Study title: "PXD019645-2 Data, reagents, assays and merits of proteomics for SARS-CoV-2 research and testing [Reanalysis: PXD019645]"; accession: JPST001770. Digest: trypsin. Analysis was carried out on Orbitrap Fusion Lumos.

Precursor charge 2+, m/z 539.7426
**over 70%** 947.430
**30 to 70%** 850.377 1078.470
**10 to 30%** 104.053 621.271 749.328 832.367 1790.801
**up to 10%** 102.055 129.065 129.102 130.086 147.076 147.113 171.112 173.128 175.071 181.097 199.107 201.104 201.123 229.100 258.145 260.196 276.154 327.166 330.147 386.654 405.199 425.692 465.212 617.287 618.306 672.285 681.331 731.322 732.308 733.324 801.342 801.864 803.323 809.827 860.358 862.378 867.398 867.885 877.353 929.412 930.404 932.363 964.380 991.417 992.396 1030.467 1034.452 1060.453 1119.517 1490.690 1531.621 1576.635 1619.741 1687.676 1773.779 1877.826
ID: MPTQSEEEK
Confidence: very high
PTMs: none
Formula: C43H71N11O19S
Error: +5.4 ppm
Share of listed intensity explained: 71%
Cleavages seen: 7 of 8
Observed mass: 1077.471 Da
Fragment annotation:
102.055: immonium E
104.053: immonium M
129.102: y1-H2O
130.086: y1-NH3
147.113: y1
171.112: PT-CO internal
181.097: PT-H2O internal
199.107: PT internal
201.104: a2
229.100: b2
258.145: y2-H2O
276.154: y2
327.166: PTQ internal
330.147: b3
405.199: y3
425.692: y7²⁺
465.212: y8-H2O²⁺
621.271: y5
672.285: PTQSEE internal
731.322: y6-H2O
732.308: y6-NH3
749.328: y6
803.323: b7
832.367: y7-H2O
850.377: y7
929.412: y8-H2O
930.404: y8-NH3
932.363: b8
947.430: y8
1078.470: prec